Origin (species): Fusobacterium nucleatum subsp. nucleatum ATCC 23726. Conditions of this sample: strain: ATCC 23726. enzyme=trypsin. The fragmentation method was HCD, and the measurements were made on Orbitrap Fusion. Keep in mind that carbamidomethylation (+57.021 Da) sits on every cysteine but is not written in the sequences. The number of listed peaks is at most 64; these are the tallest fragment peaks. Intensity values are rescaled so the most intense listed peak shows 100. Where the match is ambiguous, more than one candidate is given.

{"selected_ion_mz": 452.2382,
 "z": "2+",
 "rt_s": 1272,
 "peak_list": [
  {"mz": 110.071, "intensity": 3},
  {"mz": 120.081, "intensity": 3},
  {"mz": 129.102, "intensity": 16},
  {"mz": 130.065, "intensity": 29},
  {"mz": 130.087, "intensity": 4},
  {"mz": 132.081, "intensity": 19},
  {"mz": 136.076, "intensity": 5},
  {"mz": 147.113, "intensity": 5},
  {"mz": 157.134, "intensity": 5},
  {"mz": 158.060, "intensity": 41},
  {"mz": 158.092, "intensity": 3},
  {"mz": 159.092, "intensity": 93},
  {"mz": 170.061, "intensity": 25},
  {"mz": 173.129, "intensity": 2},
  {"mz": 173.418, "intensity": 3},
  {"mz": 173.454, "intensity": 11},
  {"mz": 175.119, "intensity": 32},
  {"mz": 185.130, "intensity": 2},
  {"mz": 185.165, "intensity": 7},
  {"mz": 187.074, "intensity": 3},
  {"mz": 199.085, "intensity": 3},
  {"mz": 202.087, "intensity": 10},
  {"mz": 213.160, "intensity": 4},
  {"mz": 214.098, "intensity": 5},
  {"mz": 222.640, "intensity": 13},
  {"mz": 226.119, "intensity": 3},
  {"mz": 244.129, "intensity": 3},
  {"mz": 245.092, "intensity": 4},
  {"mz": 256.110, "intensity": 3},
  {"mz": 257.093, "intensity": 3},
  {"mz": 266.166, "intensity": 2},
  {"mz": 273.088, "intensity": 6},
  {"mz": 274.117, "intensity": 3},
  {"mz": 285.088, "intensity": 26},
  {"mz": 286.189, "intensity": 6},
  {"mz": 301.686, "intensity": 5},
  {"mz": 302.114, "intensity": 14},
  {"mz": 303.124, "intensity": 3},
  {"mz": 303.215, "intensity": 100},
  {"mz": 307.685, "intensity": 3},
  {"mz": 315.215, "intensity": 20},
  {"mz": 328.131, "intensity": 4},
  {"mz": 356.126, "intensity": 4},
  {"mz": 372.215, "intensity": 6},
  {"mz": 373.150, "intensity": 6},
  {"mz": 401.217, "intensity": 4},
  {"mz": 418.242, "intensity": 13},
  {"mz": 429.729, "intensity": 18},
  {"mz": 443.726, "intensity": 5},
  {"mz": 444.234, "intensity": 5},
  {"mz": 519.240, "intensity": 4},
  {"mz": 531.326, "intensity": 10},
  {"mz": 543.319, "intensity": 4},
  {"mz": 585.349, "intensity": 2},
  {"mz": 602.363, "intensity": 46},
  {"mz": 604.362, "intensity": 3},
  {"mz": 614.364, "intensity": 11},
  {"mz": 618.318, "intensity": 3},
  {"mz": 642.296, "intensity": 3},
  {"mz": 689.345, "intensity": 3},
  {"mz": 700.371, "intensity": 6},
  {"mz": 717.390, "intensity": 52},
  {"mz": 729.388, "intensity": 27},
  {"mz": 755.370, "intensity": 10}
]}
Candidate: WDALDKR
Assignment confidence: 0.99
Chemical formula: C40H62N12O12
Precursor mass error: +0.9 ppm
Bond coverage: 6 of 6
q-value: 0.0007
From protein: cysteine-S-conjugate beta-lyase (hly, D5RAN2)
Location: 22-28
Measured neutral mass: 902.462 Da
What each peak is: 175.119: y1+; 303.215: y2+; 418.242: y3+; 531.326: y4+; 266.166: y4++; 602.363: y5+; 301.686: y5++; 717.390: y6+; 302.114: b2+; 373.150: b3+; 158.092: y1-NH3+; 286.189: y2-NH3+; 401.217: y3-NH3+; 700.371: y6-NH3+; 274.117: a2+; 443.726: precursor-NH3++; 157.134: int. AL-CO; 185.130: int. AL; 187.074: int. DA; 244.129: int. DK; 159.092: Imm-W